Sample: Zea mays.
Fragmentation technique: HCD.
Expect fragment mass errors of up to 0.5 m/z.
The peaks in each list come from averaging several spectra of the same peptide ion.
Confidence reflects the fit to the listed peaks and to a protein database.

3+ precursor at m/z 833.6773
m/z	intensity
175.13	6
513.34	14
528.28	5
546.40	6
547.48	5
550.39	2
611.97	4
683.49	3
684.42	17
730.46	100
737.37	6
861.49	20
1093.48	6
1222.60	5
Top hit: KPEDDVFM[+15.9949]DEDDDAMPSDNVAK, probability 0.85
PTMs: oxidation on M8
Elemental formula: C102H155N25O44S2
Intensity explained: 82%
Order not fixed by the main ion series: K1-V6, F7-D9, D11-A14, P16-S17, D18-K22
Peak annotations: 546.40 [y5]; 730.46 [y7]; 861.49 [y8]; 684.42 [b6]; 1093.48 [b9]; 1222.60 [b10]; 611.97 [b10++]; 528.28 [y5-H2O]